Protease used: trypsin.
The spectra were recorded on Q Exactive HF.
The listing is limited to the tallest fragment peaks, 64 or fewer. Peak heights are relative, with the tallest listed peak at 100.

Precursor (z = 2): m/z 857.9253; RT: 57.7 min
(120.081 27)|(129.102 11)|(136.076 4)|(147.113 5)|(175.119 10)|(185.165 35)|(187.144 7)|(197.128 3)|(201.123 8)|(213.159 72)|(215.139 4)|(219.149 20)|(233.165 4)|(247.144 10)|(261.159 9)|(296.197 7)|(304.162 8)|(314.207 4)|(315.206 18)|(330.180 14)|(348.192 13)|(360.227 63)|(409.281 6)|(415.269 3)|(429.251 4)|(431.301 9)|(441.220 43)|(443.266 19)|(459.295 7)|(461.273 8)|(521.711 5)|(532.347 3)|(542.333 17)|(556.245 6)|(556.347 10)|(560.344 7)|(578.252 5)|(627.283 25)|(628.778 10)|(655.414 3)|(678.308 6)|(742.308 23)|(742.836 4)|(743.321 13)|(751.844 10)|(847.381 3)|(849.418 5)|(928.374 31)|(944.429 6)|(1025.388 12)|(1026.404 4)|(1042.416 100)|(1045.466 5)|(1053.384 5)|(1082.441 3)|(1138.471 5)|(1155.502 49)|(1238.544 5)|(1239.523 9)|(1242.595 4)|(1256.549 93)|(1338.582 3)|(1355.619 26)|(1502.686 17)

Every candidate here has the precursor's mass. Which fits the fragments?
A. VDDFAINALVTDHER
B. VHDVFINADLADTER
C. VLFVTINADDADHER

Option C: VLFVTINADDADHER. Compare the matched b and y ions: 4 for A, 2 for B and 21 for C.

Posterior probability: 0.99
Assigned peaks: 120.081 is F immonium, 175.119 is y1, 185.165 is a2, 187.144 is int(TI-CO), 197.128 is int(TI-H2O), 201.123 is int(VT), 213.159 is b2, 215.139 is int(TI), 219.149 is int(FV-CO), 233.165 is int(LF-CO), 247.144 is int(FV), 261.159 is int(LF), 296.197 is int(VTI-H2O), 304.162 is y2, 314.207 is int(VTI), 330.180 is int(FVT-H2O), 348.192 is int(FVT), 360.227 is b3, 431.301 is a4, 441.220 is y3, 459.295 is b4, 461.273 is int(LFVT), 521.711 is y9^2, 532.347 is a5, 542.333 is b5-H2O, 556.245 is y4, 560.344 is b5, 578.252 is y10^2, 627.283 is y5, 628.778 is y11^2, 655.414 is b6-H2O, 678.308 is y12^2, 742.308 is y6, 742.836 is y13-H2O^2, 751.844 is y13^2, 928.374 is y8, 1025.388 is y9-NH3, 1042.416 is y9, 1138.471 is y10-NH3, 1155.502 is y10, 1238.544 is y11-H2O, 1239.523 is y11-NH3, 1256.549 is y11, 1338.582 is y12-NH3, 1355.619 is y12, 1502.686 is y13